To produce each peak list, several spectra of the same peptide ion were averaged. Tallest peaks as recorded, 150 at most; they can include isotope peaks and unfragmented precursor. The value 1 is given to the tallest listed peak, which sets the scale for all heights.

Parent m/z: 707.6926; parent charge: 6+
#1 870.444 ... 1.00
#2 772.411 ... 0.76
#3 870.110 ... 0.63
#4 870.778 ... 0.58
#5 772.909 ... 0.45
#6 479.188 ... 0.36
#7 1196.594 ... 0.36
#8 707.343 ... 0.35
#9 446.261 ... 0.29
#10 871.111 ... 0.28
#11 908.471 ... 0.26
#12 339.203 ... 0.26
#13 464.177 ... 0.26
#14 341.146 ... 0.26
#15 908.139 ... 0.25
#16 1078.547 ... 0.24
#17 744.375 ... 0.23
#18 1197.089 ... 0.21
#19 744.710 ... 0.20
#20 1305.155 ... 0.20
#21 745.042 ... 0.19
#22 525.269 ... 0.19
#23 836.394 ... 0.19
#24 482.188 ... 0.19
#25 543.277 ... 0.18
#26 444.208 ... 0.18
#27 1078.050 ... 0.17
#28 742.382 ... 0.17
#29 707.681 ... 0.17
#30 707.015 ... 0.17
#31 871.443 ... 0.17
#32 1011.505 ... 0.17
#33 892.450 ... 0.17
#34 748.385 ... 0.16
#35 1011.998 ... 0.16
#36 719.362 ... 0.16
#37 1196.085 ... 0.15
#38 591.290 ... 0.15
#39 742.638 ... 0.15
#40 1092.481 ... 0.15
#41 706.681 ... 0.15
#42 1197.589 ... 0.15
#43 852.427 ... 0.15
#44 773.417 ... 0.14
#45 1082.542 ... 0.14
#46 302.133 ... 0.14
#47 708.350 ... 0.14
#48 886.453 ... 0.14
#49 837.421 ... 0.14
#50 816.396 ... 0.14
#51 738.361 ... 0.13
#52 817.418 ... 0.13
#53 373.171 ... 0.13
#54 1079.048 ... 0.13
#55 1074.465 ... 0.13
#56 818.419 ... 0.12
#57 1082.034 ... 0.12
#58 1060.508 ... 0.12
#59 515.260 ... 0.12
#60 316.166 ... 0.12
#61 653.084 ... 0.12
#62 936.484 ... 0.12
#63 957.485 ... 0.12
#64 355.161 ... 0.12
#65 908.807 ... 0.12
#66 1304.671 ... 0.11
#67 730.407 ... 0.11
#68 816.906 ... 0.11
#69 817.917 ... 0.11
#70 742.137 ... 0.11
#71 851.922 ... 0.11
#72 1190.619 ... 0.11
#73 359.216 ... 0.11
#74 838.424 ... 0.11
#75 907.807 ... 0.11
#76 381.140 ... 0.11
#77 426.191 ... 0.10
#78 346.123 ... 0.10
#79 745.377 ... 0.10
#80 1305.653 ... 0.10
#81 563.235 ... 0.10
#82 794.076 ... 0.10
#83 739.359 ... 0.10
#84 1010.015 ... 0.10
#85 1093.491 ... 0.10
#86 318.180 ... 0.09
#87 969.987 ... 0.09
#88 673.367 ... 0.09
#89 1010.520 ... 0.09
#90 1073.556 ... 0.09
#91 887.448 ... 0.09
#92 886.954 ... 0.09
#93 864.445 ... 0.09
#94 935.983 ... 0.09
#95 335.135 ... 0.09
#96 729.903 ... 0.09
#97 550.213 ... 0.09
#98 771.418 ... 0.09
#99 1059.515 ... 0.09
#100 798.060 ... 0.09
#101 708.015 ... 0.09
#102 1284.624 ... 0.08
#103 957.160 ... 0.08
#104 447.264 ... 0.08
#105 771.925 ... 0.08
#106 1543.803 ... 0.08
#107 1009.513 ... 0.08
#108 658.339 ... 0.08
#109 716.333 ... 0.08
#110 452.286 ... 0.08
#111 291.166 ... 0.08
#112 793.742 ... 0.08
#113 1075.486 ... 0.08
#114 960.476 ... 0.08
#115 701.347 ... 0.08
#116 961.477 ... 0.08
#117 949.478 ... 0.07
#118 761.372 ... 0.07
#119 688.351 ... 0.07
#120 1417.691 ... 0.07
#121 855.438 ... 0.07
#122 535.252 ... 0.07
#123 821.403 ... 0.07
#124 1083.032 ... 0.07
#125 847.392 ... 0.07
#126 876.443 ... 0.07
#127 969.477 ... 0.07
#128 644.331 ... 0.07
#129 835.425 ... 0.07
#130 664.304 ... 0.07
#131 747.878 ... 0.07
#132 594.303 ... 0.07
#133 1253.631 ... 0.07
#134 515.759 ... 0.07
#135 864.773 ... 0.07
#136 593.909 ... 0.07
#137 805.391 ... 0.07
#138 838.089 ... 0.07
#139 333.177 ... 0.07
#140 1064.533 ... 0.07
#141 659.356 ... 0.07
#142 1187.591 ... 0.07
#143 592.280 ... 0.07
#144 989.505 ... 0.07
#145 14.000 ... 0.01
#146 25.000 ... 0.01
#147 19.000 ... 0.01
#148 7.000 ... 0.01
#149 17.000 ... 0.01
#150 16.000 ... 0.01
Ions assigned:
- 333.177: y3
- 446.261: y4
- 658.339: y6
- 821.403: y7
- 1064.533: y9
- 886.453: y15++
- 935.983: y16++
- 1009.513: y17++
- 1078.050: y18++
- 1304.671: y22++
- 870.110: y22+++
- 907.807: y23+++
- 302.133: b3
- 373.171: b4
- 444.208: b5
- 543.277: b6
- 1092.481: b11
- 960.476: y8-NH3
- 355.161: b4-H2O
- 525.269: b6-H2O
- 1074.465: b11-H2O
- 707.681: p^6
- 316.166: int(APF)
- 318.180: int(FGL)
- 339.203: int(GLAP)
- 341.146: int(PDQ)
- 346.123: int(SEE)
- 591.290: int(PDQIH)
- 738.361: int(PDQIHF)
- 447.264: y4 13C
- 739.359: int(PDQIHF) 13C
- 870.444: y22+++ 13C
- 870.778: y22+++ 13C2
- 871.111: y22+++ 13C3
- 886.954: y15++ 13C
- 887.448: y15++ 13C2
- 908.139: y23+++ 13C
- 908.471: y23+++ 13C2
- 908.807: y23+++ 13C3
- 936.484: y16++ 13C
- 961.477: y8-NH3 13C
- 1010.015: y17++ 13C
- 1010.520: y17++ 13C2
- 1075.486: b11-H2O 13C
- 1078.547: y18++ 13C
- 1079.048: y18++ 13C2
- 1093.491: b11 13C
- 1305.155: y22++ 13C
- 1305.653: y22++ 13C2
Ranking:
- ATEAAVSEEFGLAPFLPDQIHFVHSQELLSRYPDLDAK [90%]
Modified residues: none
Molecular formula: C193H290N48O60
Monoisotopic mass: 4240.1117 Da
Bond coverage: 16 of 37
Source protein: Aspartate--ammonia ligase (asnA, P00963)
Residues the ladder does not order: A1-E3, S7-G11, L12-F15, P17-I20, H24-L29, S30-R31, P33-D34, D36-K38

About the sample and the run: Species sampled: Escherichia coli. Note that fragmentation was by HCD.